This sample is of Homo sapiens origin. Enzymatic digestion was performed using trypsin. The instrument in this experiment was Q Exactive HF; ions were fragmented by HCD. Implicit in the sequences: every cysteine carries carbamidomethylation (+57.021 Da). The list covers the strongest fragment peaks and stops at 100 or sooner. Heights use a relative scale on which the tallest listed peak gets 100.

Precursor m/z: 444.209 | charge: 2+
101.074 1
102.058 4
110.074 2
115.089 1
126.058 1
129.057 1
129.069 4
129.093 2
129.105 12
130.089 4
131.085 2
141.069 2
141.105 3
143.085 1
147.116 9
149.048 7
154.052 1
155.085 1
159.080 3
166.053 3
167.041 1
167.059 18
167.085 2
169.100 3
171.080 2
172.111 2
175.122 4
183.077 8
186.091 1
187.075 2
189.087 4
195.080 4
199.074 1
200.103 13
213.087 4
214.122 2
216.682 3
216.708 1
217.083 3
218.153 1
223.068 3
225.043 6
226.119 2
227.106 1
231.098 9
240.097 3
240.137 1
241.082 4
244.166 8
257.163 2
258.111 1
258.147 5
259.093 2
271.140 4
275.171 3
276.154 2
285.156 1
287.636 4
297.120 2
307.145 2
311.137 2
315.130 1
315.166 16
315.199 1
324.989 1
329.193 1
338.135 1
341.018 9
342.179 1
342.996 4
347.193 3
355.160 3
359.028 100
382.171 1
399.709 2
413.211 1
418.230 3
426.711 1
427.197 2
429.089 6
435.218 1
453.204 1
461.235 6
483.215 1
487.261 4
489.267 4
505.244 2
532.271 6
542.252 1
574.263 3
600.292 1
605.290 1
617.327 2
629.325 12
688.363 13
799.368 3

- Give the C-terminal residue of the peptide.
  K (lysine).

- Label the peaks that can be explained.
  275.17 → y2
461.24 → y4
532.27 → y5
629.33 → y6
315.17 → y6^2
259.09 → b2
257.16 → y2-H2O
258.15 → y2-NH3
241.08 → b2-H2O
338.14 → b3-H2O
231.10 → a2

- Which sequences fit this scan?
  1) EEPAGEQK: confident, 98%